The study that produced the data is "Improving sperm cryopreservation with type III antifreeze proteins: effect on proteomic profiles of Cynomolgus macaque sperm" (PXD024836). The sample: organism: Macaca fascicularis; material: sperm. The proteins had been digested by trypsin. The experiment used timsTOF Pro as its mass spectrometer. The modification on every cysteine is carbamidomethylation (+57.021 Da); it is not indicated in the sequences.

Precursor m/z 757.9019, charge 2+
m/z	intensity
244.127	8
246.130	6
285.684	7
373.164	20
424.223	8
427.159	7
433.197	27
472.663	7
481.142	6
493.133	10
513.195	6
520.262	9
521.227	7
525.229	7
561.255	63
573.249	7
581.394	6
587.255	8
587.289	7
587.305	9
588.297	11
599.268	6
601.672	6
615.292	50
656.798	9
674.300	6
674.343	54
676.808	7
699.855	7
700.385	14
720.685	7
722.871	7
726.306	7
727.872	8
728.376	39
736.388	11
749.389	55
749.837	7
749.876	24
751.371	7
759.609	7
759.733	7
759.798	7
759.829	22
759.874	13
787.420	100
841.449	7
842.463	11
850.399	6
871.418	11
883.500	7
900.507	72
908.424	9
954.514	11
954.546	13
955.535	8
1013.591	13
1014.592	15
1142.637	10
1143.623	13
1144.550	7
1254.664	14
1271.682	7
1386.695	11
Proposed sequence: KDEEILLLQEER (0.99)
Formula: C65H111N17O24; Theoretical neutral mass: 1513.7988 Da; Intensity explained: 61%; Cleavages seen: 9 of 11; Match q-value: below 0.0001; Measured neutral mass: 1513.789 Da; Order not fixed by the main ion series: E10-R12
Explained peaks: [(787.420, "y6"), (900.507, "y7"), (561.255, "y4"), (749.389, "precursor-NH3++"), (674.343, "y5"), (615.292, "b5"), (728.376, "b6"), (433.197, "y3"), (373.164, "b3"), (1014.592, "y8 M+1"), (1254.664, "y10-NH3"), (700.385, "a6"), (1013.591, "y8"), (954.546, "b8"), (1386.695, "y11"), (1142.637, "y9"), (244.127, "b2"), (1271.682, "y10"), (883.500, "y7-NH3"), (841.449, "b7")]